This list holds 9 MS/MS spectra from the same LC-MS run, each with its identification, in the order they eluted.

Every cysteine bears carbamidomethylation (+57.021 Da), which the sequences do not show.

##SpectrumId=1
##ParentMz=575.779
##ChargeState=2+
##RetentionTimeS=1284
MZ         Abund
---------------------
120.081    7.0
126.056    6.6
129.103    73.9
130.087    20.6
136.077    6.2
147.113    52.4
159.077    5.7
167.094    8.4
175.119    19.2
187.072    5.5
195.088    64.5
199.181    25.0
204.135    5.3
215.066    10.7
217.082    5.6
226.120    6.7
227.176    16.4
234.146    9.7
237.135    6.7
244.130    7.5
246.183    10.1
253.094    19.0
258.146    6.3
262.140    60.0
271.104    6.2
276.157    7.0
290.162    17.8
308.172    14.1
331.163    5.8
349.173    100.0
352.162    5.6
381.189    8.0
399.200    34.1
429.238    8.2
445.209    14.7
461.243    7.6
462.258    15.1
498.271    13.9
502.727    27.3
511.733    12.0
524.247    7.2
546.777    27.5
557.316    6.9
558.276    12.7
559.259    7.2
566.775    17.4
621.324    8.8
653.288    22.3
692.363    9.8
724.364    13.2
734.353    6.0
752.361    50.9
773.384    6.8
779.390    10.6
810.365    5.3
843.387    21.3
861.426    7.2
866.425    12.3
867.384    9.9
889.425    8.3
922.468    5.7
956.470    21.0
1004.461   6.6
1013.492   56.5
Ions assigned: y1 = 147.113, y2 = 262.140, y3 = 399.200, y4 = 498.271, y7 = 843.387, y8 = 956.470, y9 = 1013.492, b2 = 195.088, b3 = 308.172, b5 = 524.247, b6 = 653.288, b7 = 752.361, b8 = 889.425, b8²⁺ = 445.209, b9²⁺ = 502.727, y1-H2O = 129.103, y1-NH3 = 130.087, y2-H2O = 244.130, y3-H2O = 381.189, b3-H2O = 290.162, b7-H2O = 734.353, a2 = 167.094, a7 = 724.364, a8 = 861.426, precursor-H2O²⁺ = 566.775, SE internal = 217.082, VH internal = 237.135, HD internal = 253.094, GLS internal = 258.146, VHD internal = 352.162
Peptide candidates:
- HGLSEEVHDK 99%
Chemical formula: C48H75N15O18
Neutral mass: 1149.543 Da

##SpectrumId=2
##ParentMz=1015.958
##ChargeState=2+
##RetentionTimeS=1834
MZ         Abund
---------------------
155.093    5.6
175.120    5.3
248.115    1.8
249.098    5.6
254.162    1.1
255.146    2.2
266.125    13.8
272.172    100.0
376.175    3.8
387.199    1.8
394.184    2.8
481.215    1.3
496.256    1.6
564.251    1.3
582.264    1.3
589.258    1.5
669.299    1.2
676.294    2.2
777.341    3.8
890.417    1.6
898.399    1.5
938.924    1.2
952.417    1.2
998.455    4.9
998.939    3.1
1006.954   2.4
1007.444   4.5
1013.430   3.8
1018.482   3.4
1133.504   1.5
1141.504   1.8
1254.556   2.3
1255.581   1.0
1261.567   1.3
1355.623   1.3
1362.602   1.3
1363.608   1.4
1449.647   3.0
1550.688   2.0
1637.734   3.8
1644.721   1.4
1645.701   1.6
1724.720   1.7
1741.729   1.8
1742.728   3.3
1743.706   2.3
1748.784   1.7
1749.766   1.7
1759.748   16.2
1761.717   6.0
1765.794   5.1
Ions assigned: y1 = 175.120, y2 = 272.172, y3 = 387.199, y5 = 589.258, y6 = 676.294, y7 = 777.341, y8 = 890.417, y9 = 1018.482, y10 = 1133.504, y11 = 1261.567, y12 = 1362.602, y13 = 1449.647, y14 = 1550.688, y15 = 1637.734, y16 = 1765.794, b2 = 266.125, b3 = 394.184, b4 = 481.215, b5 = 582.264, b6 = 669.299, b8 = 898.399, b9 = 1013.430, b10 = 1141.504, b11 = 1254.556, b12 = 1355.623, b15 = 1644.721, b16 = 1759.748, y2-H2O = 254.162, y2-NH3 = 255.146, y16-NH3 = 1748.784, y17-NH3²⁺ = 938.924, b2-H2O = 248.115, b2-NH3 = 249.098, b3-H2O = 376.175, b5-H2O = 564.251, b16-H2O = 1741.729, b16-NH3 = 1742.728, precursor-H2O²⁺ = 1006.954, precursor-NH3²⁺ = 1007.444, y12+i = 1363.608
Peptide candidates:
- HQQSTSTQDQLTSSDDPR 99%
Chemical formula: C79H127N27O36
Neutral mass: 2029.901 Da

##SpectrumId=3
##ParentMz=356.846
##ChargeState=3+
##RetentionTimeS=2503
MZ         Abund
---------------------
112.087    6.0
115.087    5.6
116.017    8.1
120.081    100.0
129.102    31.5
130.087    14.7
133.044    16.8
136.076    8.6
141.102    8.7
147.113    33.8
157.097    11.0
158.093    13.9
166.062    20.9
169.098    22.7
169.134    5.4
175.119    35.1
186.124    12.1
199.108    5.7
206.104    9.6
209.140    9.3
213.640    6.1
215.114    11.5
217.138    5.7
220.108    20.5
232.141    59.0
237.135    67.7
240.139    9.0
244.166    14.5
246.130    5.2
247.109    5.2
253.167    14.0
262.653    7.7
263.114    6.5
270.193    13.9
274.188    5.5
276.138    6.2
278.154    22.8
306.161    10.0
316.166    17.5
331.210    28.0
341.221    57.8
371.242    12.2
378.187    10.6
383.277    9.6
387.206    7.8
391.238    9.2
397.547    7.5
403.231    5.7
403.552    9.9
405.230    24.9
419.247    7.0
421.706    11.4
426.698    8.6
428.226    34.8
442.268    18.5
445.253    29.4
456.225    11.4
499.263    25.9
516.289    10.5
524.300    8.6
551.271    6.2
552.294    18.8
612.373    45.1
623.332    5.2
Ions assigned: y1 = 147.113, y2 = 278.154, y3 = 391.238, y4 = 551.271, b2 = 276.138, y1-H2O = 129.102, y1-NH3 = 130.087, imm(C(cam)) = 133.044
Peptide candidates:
- M(+15.99)KELCIMK 90%
Chemical formula: C44H81N11O13S3
Neutral mass: 1067.516 Da
Probable second peptide in the scan: VHPAFANVGR, charge 3, m/z 356.53; its peaks: y1 = 175.119, y2 = 232.141, b2 = 237.135, y3 = 331.210, y4 = 445.253, y5 = 516.289, b5 = 552.294, b6 = 623.332

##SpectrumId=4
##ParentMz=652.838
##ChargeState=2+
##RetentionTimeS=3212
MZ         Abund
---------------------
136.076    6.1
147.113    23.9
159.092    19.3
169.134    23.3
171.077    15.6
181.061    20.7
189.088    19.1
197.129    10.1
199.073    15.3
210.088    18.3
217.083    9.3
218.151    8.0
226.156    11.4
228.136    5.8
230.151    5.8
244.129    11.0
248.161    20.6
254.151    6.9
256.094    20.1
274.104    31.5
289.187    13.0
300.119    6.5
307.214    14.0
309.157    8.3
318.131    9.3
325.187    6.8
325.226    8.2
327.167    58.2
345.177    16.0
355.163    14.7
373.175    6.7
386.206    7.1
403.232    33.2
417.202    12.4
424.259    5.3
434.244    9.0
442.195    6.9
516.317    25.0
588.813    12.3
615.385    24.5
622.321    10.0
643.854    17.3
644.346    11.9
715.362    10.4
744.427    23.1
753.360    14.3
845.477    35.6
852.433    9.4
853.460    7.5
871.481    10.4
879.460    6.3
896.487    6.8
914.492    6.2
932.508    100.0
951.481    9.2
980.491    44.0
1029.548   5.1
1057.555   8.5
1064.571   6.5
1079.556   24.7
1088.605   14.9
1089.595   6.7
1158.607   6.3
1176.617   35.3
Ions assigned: y1 = 147.113, y2 = 218.151, y3 = 289.187, y4 = 403.232, y5 = 516.317, y6 = 615.385, y7 = 744.427, y8 = 845.477, y9 = 932.508, y11 = 1088.605, b2 = 217.083, b3 = 274.104, b4 = 373.175, y4-NH3 = 386.206, y9-H2O = 914.492, y12-NH3 = 1158.607, b2-H2O = 199.073, b3-H2O = 256.094, b4-H2O = 355.163, b5-H2O = 442.195, a2 = 189.088, a4 = 345.177, IN internal = 228.136, SGV internal = 244.129, STE-H2O internal = 300.119, STE internal = 318.131, VSTE internal = 417.202
Peptide candidates:
- ESGVSTEVINAAK 99%
Chemical formula: C54H93N15O22
Neutral mass: 1303.661 Da
Probable second peptide in the scan: KPVGAVMSTWTK, charge 2, m/z 652.86; its peaks: b2 = 226.156, y2 = 248.161, b3 = 325.226, y3 = 434.244, y5 = 622.321, y6 = 753.360, y7 = 852.433, y9 = 980.491, b10 = 1057.555, y10 = 1079.556, y11 = 1176.617

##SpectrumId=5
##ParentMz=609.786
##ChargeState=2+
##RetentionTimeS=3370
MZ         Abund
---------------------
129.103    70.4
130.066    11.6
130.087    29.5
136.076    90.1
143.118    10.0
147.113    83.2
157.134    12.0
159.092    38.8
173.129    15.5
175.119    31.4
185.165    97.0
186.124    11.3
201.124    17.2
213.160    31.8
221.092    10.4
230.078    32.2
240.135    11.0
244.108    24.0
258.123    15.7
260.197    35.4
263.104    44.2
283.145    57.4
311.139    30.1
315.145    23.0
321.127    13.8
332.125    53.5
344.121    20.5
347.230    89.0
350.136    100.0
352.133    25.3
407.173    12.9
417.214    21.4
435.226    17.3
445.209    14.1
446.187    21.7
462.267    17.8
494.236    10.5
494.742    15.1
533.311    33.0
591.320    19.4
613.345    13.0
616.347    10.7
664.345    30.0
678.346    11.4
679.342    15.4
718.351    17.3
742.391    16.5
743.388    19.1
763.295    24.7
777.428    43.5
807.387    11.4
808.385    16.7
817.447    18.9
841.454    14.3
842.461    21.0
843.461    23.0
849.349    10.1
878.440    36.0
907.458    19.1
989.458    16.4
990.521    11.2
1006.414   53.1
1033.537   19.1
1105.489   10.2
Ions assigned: y1 = 147.113, y9 = 1006.414, y10 = 1105.489, b2 = 213.160, y1-H2O = 129.103, y1-NH3 = 130.087, a2 = 185.165, imm(W) = 159.092
Peptide candidates:
- IVGWGEDAEDK 90%
Chemical formula: C53H79N13O20
Neutral mass: 1217.557 Da

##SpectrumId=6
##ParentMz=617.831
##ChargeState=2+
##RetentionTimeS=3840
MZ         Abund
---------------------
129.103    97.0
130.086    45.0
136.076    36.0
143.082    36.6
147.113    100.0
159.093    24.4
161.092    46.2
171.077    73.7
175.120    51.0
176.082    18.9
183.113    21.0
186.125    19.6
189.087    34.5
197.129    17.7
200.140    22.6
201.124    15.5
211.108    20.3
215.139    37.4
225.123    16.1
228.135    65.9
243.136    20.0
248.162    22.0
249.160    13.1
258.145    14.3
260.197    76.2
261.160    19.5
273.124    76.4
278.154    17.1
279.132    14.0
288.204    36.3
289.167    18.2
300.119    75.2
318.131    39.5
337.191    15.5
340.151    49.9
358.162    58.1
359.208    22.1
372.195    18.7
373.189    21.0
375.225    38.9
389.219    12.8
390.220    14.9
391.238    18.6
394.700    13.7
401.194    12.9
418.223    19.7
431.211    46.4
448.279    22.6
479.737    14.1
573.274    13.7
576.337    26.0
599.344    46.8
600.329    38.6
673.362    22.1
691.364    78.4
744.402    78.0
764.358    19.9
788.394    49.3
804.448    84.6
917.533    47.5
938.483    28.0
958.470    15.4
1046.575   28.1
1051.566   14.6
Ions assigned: y1 = 147.113, y2 = 248.162, y4 = 448.279, y5 = 576.337, y6 = 691.364, y7 = 804.448, y8 = 917.533, y9 = 1046.575, b2 = 189.087, b3 = 318.131, b4 = 431.211, y1-H2O = 129.103, y1-NH3 = 130.086, b2-H2O = 171.077, b3-H2O = 300.119, a2 = 161.092
Peptide candidates:
- STELLDQSLTK 99%
Chemical formula: C52H91N13O21
Neutral mass: 1233.647 Da

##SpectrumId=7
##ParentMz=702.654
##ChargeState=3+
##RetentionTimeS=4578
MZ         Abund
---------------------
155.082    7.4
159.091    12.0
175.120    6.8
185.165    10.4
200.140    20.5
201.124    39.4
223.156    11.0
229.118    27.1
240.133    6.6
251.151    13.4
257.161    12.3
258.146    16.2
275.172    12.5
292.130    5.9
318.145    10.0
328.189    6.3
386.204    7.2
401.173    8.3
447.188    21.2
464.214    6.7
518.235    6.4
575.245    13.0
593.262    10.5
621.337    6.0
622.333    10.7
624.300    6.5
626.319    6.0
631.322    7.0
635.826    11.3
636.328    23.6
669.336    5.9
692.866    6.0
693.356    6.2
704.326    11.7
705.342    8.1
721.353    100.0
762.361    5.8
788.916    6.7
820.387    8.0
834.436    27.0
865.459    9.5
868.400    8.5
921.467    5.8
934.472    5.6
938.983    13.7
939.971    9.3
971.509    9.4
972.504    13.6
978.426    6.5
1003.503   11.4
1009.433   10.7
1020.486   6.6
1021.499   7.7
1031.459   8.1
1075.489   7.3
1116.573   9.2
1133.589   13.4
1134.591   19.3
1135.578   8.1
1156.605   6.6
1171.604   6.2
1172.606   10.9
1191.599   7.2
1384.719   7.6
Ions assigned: y1 = 175.120, y4 = 518.235, y5 = 631.322, y6 = 762.361, y8 = 978.426, y9 = 1075.489, b9 = 868.400, b10 = 1031.459, y18-NH3²⁺ = 1009.433
Peptide candidates:
- ADAMASHIAYPSEMLDNNR 90%
Chemical formula: C87H136N26O31S2
Neutral mass: 2104.940 Da
Probable second peptide in the scan: VEGDKYQISIHLPGYEQK, charge 3, m/z 702.03; its peaks: b2 = 229.118, y2 = 275.172, y5 = 624.300, y6 = 721.353, b7 = 820.387, y7 = 834.436, b10 = 1133.589

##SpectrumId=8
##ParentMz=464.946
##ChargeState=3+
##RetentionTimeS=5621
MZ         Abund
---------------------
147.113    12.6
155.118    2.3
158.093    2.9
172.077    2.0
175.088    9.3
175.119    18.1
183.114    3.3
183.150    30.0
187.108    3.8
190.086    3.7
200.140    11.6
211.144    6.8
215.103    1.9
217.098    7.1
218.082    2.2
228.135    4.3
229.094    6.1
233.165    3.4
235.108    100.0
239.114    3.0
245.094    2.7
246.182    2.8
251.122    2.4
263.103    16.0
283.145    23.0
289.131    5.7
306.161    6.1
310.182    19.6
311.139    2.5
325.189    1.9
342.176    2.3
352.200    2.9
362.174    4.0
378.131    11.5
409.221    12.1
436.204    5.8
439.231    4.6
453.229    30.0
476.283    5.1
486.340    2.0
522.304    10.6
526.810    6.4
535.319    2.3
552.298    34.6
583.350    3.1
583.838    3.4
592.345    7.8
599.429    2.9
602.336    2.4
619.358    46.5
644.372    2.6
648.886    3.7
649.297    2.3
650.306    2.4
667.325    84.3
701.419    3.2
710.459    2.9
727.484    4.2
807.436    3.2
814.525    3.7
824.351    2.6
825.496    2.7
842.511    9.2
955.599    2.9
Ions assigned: y1 = 147.113, y2 = 246.182, y6 = 701.419, y8²⁺ = 476.283, y9²⁺ = 526.810, y10²⁺ = 583.350, b2 = 228.135, a2 = 200.140
Peptide candidates:
- NLITHINDLLVK 90%
Chemical formula: C63H109N17O18
Neutral mass: 1391.816 Da
Probable second peptide in the scan: DFDVFMR, charge 2, m/z 465.21; its peaks: y1 = 175.119, b2 = 263.103, y2 = 306.161, b3 = 378.131, y3 = 453.229, y4 = 552.298, y5 = 667.325

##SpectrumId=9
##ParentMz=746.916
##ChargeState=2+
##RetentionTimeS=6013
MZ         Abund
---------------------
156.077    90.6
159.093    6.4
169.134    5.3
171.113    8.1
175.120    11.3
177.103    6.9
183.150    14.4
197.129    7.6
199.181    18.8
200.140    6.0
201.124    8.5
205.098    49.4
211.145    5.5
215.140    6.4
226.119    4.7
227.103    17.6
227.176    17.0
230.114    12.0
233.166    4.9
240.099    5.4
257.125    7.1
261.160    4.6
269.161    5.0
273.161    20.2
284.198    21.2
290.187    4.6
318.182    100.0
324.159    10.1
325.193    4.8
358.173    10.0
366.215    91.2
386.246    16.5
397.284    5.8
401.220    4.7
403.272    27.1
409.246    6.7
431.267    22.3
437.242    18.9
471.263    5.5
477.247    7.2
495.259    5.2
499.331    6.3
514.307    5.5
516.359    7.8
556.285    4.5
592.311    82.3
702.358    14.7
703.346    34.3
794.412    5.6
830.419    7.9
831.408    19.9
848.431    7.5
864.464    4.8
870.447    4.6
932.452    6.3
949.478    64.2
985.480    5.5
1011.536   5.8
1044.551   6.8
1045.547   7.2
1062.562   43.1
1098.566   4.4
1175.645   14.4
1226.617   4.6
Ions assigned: y1 = 156.077, y2 = 269.161, y3 = 366.215, y4 = 495.259, y5 = 592.311, y7 = 848.431, y8 = 949.478, y9 = 1062.562, y10 = 1175.645, b2 = 205.098, b3 = 318.182, b4 = 431.267, y4-H2O = 477.247, y6-H2O = 702.358, y6-NH3 = 703.346, y7-H2O = 830.419, y7-NH3 = 831.408, y8-NH3 = 932.452, y9-H2O = 1044.551, a2 = 177.103, a3 = 290.187, a4 = 403.272, GL internal = 171.113, PI-CO internal = 183.150, LT-H2O internal = 197.129, LL-CO internal = 199.181, PI internal = 211.145, LT internal = 215.140, QP internal = 226.119, PE internal = 227.103, LL internal = 227.176, TQ internal = 230.114, QQ internal = 257.125, GLL internal = 284.198, PEP internal = 324.159, TQQ internal = 358.173, GLLL internal = 397.284, PEPI internal = 437.242, y9-H2O+i = 1045.547
Peptide candidates:
- FGLLLTQQPEPIH 99%
Chemical formula: C70H109N17O19
Neutral mass: 1491.817 Da

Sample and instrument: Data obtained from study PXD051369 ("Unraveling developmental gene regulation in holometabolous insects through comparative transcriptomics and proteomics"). The sample material stems from Bombyx mori. Experimental condition: material: whole animal; time: pupa, day 3 post-pupation; stage: pupa. Protein digestion was performed with trypsin. Recorded with HCD fragmentation (instrument: Orbitrap Exploris 480).